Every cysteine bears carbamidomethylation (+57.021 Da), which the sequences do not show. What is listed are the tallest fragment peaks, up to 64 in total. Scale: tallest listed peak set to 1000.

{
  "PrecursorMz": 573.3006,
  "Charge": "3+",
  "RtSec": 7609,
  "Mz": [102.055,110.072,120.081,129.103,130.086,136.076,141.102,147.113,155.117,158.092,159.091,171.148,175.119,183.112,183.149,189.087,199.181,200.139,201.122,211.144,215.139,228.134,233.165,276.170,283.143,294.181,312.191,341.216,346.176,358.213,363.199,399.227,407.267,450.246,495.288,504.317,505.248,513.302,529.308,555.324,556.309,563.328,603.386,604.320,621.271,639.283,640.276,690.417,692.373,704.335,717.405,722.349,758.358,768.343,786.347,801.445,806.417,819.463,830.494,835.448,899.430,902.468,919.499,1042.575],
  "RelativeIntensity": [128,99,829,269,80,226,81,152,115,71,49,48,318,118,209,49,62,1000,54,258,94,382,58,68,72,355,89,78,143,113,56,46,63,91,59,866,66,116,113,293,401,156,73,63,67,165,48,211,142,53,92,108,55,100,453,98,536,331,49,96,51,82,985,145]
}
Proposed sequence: KM(ox)FESFIESVPLFK (prob. 99%)
Mods: oxidation on M2
Formula: C82H124N16O22S
Monoisotopic mass: 1716.8797 Da
Error: +0.2 ppm
Intensity explained: 39%
Cleavages seen: 9 of 13
Protein's organism: Mus musculus
Residues whose order the peaks leave open: K1-S5
What each peak is: 102.055 imm E | 120.081 imm F | 129.103 y1-H2O | 130.086 y1-NH3 | 147.113 y1 | 276.170 y2-H2O | 294.181 y2 | 358.213 internal PLF | 407.267 y3 | 504.317 y4 | 603.386 y5 | 621.271 b5-H2O | 639.283 b5 | 690.417 y6 | 722.349 b6-CH4SO | 758.358 a6 | 768.343 b6-H2O | 786.347 b6 | 801.445 y7-H2O | 819.463 y7 | 899.430 b7
Likely also present: NILNELFQR [z=2] - 175.119 y1 | 228.134 b2 | 341.216 b3 | 450.246 y3 | 563.328 y4 | 692.373 y5 | 806.417 y6 | 919.499 y7

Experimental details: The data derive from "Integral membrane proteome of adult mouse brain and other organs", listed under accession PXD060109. Organism: Mus musculus. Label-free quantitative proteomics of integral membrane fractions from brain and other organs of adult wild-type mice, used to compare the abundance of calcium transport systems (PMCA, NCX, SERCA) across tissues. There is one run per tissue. Experimental condition: genotype: wild type; material: forebrain; extract: integral membrane fraction (carbonate-extracted); time: adult. Proteolysis was carried out with trypsin.